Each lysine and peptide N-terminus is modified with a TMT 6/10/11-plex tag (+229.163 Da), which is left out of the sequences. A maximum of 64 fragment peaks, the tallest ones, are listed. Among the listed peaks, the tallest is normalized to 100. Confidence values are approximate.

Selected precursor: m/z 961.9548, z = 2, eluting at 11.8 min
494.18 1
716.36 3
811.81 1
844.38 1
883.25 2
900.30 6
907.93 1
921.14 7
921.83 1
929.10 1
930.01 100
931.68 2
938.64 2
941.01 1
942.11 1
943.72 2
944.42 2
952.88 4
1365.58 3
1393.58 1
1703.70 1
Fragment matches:
716.36 b5
844.38 b6 +Q
1365.58 b10
931.68 a7
952.88 p-H2O(2+)
Proposed sequence: ATQGEQDNYEM(+15.99)HVR, probability 90%
Mods: oxidation on M11; Elemental formula: C76[13C]4H124N23[15N]O29S; Calculated mass: 1921.8791 Da; Precursor mass error: +8.3 ppm; Explained intensity: 9%; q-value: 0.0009; Source protein: Mediator of RNA polymerase II transcription subunit 22 (MED22, Q15528); Taxon: Homo sapiens; Measured neutral mass: 1921.895 Da; Order taken from the database: A1-E5, D7-E10, M11-R14

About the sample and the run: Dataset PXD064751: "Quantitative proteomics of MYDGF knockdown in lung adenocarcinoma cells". The material is from Homo sapiens. Protein in TEABC, TCEP reduction, MMTS alkylation, trypsin digestion, TMT 6-plex labelling and pooling; SCX fractionation then nano reversed-phase C18 LC-MS/MS on an Orbitrap Fusion Lumos. Enzyme: trypsin. Recorded with CID fragmentation (instrument: Orbitrap Fusion Lumos). Fragment masses are of low resolution, good to about 0.5 m/z.